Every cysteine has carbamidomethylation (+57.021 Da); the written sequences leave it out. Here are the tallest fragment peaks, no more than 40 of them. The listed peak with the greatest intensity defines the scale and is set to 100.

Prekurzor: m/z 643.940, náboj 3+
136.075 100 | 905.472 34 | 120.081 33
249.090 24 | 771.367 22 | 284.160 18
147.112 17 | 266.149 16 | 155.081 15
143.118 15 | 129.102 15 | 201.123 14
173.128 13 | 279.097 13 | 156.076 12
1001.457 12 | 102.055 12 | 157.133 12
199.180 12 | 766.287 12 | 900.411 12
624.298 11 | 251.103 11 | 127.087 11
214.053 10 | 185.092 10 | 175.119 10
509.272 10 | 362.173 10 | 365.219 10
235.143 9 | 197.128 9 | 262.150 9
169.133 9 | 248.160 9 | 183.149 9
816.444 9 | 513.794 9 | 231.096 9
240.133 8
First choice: TM(ox)ISDSDYTEFDNFTK
Confidence: secure
Modifications: oxidation on M2
Calculated monoisotopic mass: 1928.7986 Da
Intensity explained: 60%
Backbone bonds with an ion: 10 of 15
Neutral mass: 1928.798 Da
Peak assignments:
136.075 100 [imm(Y)] | 905.472 34 [?] | 120.081 33 [imm(F)]
249.090 24 [b2] | 771.367 22 [y6] | 284.160 18 [?]
147.112 17 [y1] | 266.149 16 [?] | 155.081 15 [?]
143.118 15 [?] | 129.102 15 [y1-18] | 201.123 14 [internal-IS]
173.128 13 [internal-IS-28] | 279.097 13 [internal-DY] | 156.076 12 [?]
1001.457 12 [y8] | 102.055 12 [imm(E)] | 157.133 12 [?]
199.180 12 [?] | 766.287 12 [b7] | 900.411 12 [y7]
624.298 11 [y5] | 251.103 11 [internal-DY-28] | 127.087 11 [?]
214.053 10 [?] | 185.092 10 [b2-64] | 175.119 10 [?]
509.272 10 [y4] | 362.173 10 [b3] | 365.219 10 [?]
235.143 9 [?] | 197.128 9 [?] | 262.150 9 [?]
169.133 9 [?] | 248.160 9 [y2] | 183.149 9 [?]
816.444 9 [?] | 513.794 9 [?] | 231.096 9 [internal-TE]
240.133 8 [?]

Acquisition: The origin of the sample is Arabidopsis thaliana. Conditions of this sample: material: anthers; time: flower stage 12-15; genotype: QQS overexpression (35S:QQS-GFP); extract: anti-GFP immunoprecipitation. Digestion of the proteins employed trypsin. Mass spectrometer: LTQ. Fragmentation method: HCD.